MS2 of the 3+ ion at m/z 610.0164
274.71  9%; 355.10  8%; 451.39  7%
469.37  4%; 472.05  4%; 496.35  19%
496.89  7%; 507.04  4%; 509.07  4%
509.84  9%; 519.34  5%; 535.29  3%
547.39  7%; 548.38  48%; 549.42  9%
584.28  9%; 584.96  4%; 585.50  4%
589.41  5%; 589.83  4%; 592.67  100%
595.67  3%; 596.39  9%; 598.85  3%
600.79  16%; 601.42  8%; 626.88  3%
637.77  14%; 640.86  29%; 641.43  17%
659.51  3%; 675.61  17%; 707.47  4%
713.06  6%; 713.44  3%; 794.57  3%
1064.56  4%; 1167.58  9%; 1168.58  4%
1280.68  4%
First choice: (+304.21)-QIIDYDDIPK(+304.21) - 0.99
Formula: C71[13C]14H136N14[15N]4O25 | Mass error: -0.1 ppm | Protein: Multimodular transpeptidase-transglycosylase (KY5_4042c, A0A291QB82) | Species: Streptomyces formicae | Order not shown by the fragments: Q1-I3, D4-Y5
Interpreted peaks: y2^2+ at 274.71 | y1 at 451.39 | b5^2+ at 469.37 | y2 at 548.38 | y2 isotope at 549.42 | b7^2+ at 584.28 | b8^2+ at 640.86 | b3 at 659.51 | b7 at 1167.58 | b7 isotope at 1168.58 | b8 at 1280.68

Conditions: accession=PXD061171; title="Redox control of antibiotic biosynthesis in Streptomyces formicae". Derived from Streptomyces formicae. Sample conditions: material: whole-cell biomass; medium: SFM agar; time: 5 days growth. The peptides come from proteins digested with trypsin. MS/MS on Orbitrap Eclipse, fragmentation by CID. The fragment scans are low resolution (about ±0.5 m/z).